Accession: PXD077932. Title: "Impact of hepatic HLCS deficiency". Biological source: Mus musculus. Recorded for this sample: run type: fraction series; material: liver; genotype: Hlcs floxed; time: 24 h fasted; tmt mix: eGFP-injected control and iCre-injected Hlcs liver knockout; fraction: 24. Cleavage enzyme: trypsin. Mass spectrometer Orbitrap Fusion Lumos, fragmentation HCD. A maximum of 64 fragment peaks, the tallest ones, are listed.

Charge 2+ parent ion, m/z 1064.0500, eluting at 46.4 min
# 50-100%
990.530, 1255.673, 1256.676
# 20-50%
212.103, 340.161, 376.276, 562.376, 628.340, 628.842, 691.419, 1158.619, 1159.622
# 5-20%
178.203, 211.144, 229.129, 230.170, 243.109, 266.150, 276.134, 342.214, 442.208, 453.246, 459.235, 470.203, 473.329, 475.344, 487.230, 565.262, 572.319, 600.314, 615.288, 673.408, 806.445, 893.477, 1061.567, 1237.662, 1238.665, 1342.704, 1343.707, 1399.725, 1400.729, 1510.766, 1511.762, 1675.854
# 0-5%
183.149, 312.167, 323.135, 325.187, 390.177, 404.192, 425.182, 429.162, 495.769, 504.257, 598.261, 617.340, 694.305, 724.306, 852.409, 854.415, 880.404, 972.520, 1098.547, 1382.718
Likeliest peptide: IPNQFQGSPPAPSDESVK(+229.16) (confidence 0.99)
Modifications: a TMT 6/10/11-plex tag on K18; Chemical formula: C91[13C]4H148N23[15N]O31; Calculated mass: 2126.0847 Da; Mass error: +0.4 ppm; Matched intensity: 87%; Backbone bonds with an ion: 16 of 17; Source protein: Heme-binding protein 1 (Hebp1, Q9R257); Stretches of unproven order: I1-P2
Fragment matches: a2 = 183.15, b2 = 211.14, int. PN = 212.10, intact tag = 230.17, int. NQ = 243.11, int. PPA = 266.15, int. QF = 276.13, b3 = 325.19, int. PNQ = 340.16, y1 = 376.28, int. NQF = 390.18, int. QFQ = 404.19, int. PSDE = 429.16, b4 = 453.25, y2 = 475.34, int. PNQF = 487.23, y3 = 562.38, int. PPAPSD = 565.26, a5 = 572.32, b5 = 600.31, int. PNQFQ = 615.29, y10^2 = 628.34, y10^2 iso1 = 628.84, y4-H2O = 673.41, y4 = 691.42, y5 = 806.45, b8-H2O = 854.42, y6 = 893.48, y7-H2O = 972.52, y7 = 990.53, y8 = 1061.57, y9 = 1158.62, y9 iso1 = 1159.62, y10-H2O = 1237.66, y10-H2O iso1 = 1238.67, y10 = 1255.67, y10 iso1 = 1256.68, y11 = 1342.70, y11 iso1 = 1343.71, y12 = 1399.73, y12 iso1 = 1400.73, y13-NH3 = 1510.77, y13-NH3 iso1 = 1511.76